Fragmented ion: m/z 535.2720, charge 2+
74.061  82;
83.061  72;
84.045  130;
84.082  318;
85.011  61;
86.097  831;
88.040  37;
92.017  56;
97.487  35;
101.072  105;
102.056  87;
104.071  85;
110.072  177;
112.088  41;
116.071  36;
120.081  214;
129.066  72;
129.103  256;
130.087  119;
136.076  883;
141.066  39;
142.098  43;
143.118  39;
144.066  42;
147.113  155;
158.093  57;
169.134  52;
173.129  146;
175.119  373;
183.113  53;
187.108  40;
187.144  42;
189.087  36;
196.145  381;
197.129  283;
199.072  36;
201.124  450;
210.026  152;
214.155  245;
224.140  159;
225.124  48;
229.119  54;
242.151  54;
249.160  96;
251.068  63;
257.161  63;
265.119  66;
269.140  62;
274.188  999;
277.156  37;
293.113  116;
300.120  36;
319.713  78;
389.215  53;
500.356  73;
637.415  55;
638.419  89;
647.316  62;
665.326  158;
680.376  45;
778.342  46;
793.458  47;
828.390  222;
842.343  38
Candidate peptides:
- QLYEFDVR (almost certain, 99%)
Modifications: none | Share of listed intensity explained: 56% | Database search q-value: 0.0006
Assigned peaks: 175.119 = y1 | 274.188 = y2 | 389.215 = y3 | 665.326 = y5 | 828.390 = y6 | 242.151 = b2 | 158.093 = y1-17 | 257.161 = y2-17 | 647.316 = y5-18 | 224.140 = b2-18 | 225.124 = b2-17 | 778.342 = b6-18 | 101.072 = a1 | 214.155 = a2 | 249.160 = internal-LY-28 | 265.119 = internal-YE-28 | 277.156 = internal-LY | 293.113 = internal-YE | 84.045 = E-18 immonium | 86.097 = L/I immonium | 88.040 = D immonium | 102.056 = E immonium | 112.088 = R-17 immonium | 120.081 = F immonium | 136.076 = Y immonium

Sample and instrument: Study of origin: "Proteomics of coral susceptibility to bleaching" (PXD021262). Experimental condition: organism: Montipora capitata; material: coral tissue and skeletal matrix. The peptides come from proteins digested with trypsin. Data were collected with HCD fragmentation on Q Exactive.